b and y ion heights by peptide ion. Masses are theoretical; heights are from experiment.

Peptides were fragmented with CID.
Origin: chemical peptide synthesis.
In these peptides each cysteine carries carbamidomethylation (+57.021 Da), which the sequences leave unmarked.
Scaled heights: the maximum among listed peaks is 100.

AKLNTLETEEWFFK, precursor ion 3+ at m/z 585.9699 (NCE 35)
1129.573, 3.45% b10
1115.504, 24.13% y8
1000.531, 8.04% b9
986.462, 37.94% y7
885.414, 27.59% y6
871.488, 12.65% b8
842.933, 3.45% y13^2
805.398, 35.62% b13^2
778.885, 9.20% y12^2
770.441, 83.89% b7
756.372, 100.00% y5
731.864, 20.69% b12^2
722.343, 26.44% y11^2
665.322, 12.65% y10^2
658.330, 33.33% b11^2
641.398, 49.41% b6
627.329, 63.23% y4
614.798, 10.35% y9^2
565.290, 31.03% b10^2
558.256, 51.71% y8^2
528.314, 31.03% b5
500.769, 34.47% b9^2
493.735, 60.94% y7^2
443.211, 12.65% y6^2
441.250, 36.79% y3
436.248, 11.49% b8^2
427.266, 18.40% b4
385.724, 18.40% b7^2
378.689, 14.94% y5^2
321.203, 16.09% b6^2
314.168, 5.75% y4^2
313.223, 6.90% b3
294.181, 28.74% y2
264.661, 2.30% b5^2
200.139, 8.04% b2

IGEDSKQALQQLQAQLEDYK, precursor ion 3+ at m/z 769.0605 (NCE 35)
1510.786, 1.00% b14
1363.685, 2.00% y11
1311.690, 8.00% b12
1235.627, 16.00% y10
1198.606, 8.00% b11
1107.568, 30.00% y9
1096.545, 22.00% y19^2
1080.034, 25.00% b19^2
1070.548, 25.00% b10
1068.034, 13.00% y18^2
1003.513, 11.00% y17^2
998.503, 50.00% b18^2
994.484, 100.00% y8
946.000, 7.00% y16^2
942.489, 36.01% b9
940.989, 17.00% b17^2
902.484, 4.00% y15^2
876.468, 31.01% b16^2
866.425, 83.98% y7
838.436, 6.00% y14^2
829.405, 23.00% b8
819.926, 27.00% b15^2
795.388, 39.99% y6
758.368, 12.00% b7
755.897, 18.01% b14^2
738.888, 11.00% y12^2
720.378, 64.99% b13^2
682.346, 24.00% y11^2
667.330, 34.01% y5
656.349, 75.98% b12^2
630.309, 10.00% b6
618.317, 11.00% y10^2
599.807, 54.00% b11^2
554.246, 39.99% y4
535.777, 12.00% b10^2
502.214, 5.00% b5
497.746, 10.00% y8^2
471.748, 2.00% b9^2
425.203, 24.00% y3
415.182, 10.00% b4
310.176, 26.00% y2
300.155, 3.00% b3

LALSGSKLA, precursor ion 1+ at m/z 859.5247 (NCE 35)
770.477, 100.00% b8
746.441, 1.00% y8
675.404, 10.00% y7
657.393, 29.00% b7
562.320, 8.00% y6
529.298, 6.00% b6
475.287, 3.00% y5
442.266, 2.00% b5
418.266, 2.00% y4
385.245, 1.00% b4
331.234, 2.00% y3

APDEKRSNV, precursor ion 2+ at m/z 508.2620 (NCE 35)
944.480, 1.79% y8
898.438, 5.36% b8
847.427, 26.78% y7
784.395, 3.57% b7
732.400, 35.72% y6
697.363, 3.57% b6
603.357, 28.56% y5
541.262, 3.57% b5
475.262, 19.64% y4
472.743, 100.00% y8^2
449.723, 69.63% b8^2
424.217, 78.56% y7^2
413.167, 21.42% b4
392.701, 3.57% b7^2
366.704, 32.15% y6^2
319.161, 1.79% y3
302.182, 7.14% y5^2
284.124, 10.71% b3
169.097, 5.36% b2

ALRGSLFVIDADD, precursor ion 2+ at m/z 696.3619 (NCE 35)
1207.595, 2.00% y11
1143.652, 18.01% b11
1072.615, 20.00% b10
1051.494, 3.00% y10
957.588, 100.00% b9
907.441, 3.00% y8
844.504, 97.02% b8
794.357, 10.00% y7
745.436, 29.00% b7
647.288, 28.00% y6
629.843, 71.00% b12^2
604.301, 9.00% y11^2
598.367, 16.00% b6
572.330, 27.00% b11^2
548.220, 50.98% y5
536.811, 33.01% b10^2
485.283, 37.99% b5
479.298, 12.00% b9^2
435.136, 30.00% y4
422.756, 8.00% b8^2
398.251, 2.00% b4
373.221, 2.00% b7^2
341.230, 2.00% b3
320.109, 7.00% y3
299.687, 2.00% b6^2
249.072, 16.00% y2

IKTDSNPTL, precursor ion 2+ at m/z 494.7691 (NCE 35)
875.447, 10.35% y8
857.436, 58.64% b8
756.389, 10.35% b7
747.352, 58.64% y7
659.336, 89.65% b6
646.304, 3.45% y6
545.293, 17.24% b5
531.277, 6.90% y5
458.261, 17.24% b4
444.245, 20.69% y4
438.227, 13.79% y8^2
429.222, 93.12% b8^2
378.698, 10.35% b7^2
343.234, 3.45% b3
330.202, 100.00% y3
242.186, 27.59% b2
233.150, 10.35% y2

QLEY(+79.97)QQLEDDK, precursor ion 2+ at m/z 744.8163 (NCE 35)
1360.567, 3.00% y10
1342.520, 6.00% b10
1247.483, 18.01% y9
1227.493, 5.00% b9
1118.440, 37.99% y8
1112.466, 6.00% b8
983.423, 6.00% b7
875.411, 39.99% y7
870.339, 4.00% b6
747.352, 2.00% y6
680.787, 6.00% y10^2
624.245, 54.98% y9^2
619.293, 66.02% y5
614.222, 17.00% b4
559.724, 6.00% y8^2
506.209, 100.00% y4
438.209, 1.00% y7^2
377.167, 54.98% y3
374.180, 7.00% y6^2
371.193, 9.00% b3
310.150, 1.00% y5^2
262.140, 23.00% y2
242.150, 4.00% b2

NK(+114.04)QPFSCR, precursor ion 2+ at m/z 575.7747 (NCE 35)
976.431, 3.00% b7
816.400, 2.00% b6
794.361, 52.98% y6
729.368, 14.00% b5
666.303, 100.00% y5
569.250, 7.00% y4
518.753, 37.99% y7^2
488.719, 17.00% b7^2
485.247, 45.00% b3
422.182, 32.01% y3
365.188, 2.00% b5^2
357.188, 30.00% b2
335.150, 6.00% y2
333.655, 2.00% y5^2
175.119, 6.00% y1

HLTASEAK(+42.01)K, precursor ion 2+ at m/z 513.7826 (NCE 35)
889.499, 14.00% y8
880.452, 2.00% b8
776.415, 100.00% y7
710.347, 12.00% b7
675.367, 17.00% y6
639.310, 11.00% b6
604.330, 11.00% y5
445.253, 2.00% y8^2
440.730, 3.00% b8^2
423.235, 4.00% b4
388.711, 3.00% y7^2
388.255, 16.00% y3
355.677, 1.00% b7^2
352.198, 6.00% b3
317.218, 7.00% y2
251.150, 58.98% b2

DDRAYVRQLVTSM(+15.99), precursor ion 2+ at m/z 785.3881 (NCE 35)
1183.614, 3.00% y10
1112.577, 2.00% y9
949.514, 2.00% y8
876.432, 3.00% b7
850.445, 2.00% y7
727.875, 100.00% y12^2
720.331, 5.00% b6
702.865, 11.00% b12^2
694.344, 3.00% y6
670.361, 31.01% y11^2
659.349, 4.00% b11^2
621.263, 2.00% b5
608.825, 6.00% b10^2
559.291, 3.00% b9^2
502.749, 2.00% b8^2
438.720, 1.00% b7^2
387.162, 2.00% b3
354.133, 2.00% y3

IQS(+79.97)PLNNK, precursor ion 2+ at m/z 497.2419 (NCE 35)
880.392, 2.00% y7
847.371, 3.00% b7
752.334, 100.00% y6
733.328, 11.00% b6
619.285, 11.00% b5
585.336, 71.00% y5
488.283, 40.99% y4
440.700, 42.99% y7^2
409.148, 36.01% b3
375.199, 23.00% y3
293.171, 1.00% y5^2
261.156, 18.01% y2
244.645, 5.00% y4^2
242.150, 56.98% b2
147.113, 2.00% y1

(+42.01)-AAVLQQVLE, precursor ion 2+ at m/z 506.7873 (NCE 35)
899.520, 2.00% y8
865.514, 100.00% b8
828.483, 6.00% y7
752.430, 77.00% b7
729.414, 30.00% y6
653.362, 6.00% b6
616.330, 29.00% y5
525.303, 6.00% b5
488.271, 91.99% y4
397.245, 20.00% b4
360.213, 24.00% y3
284.160, 30.00% b3
261.145, 30.00% y2
185.092, 7.00% b2
148.060, 10.00% y1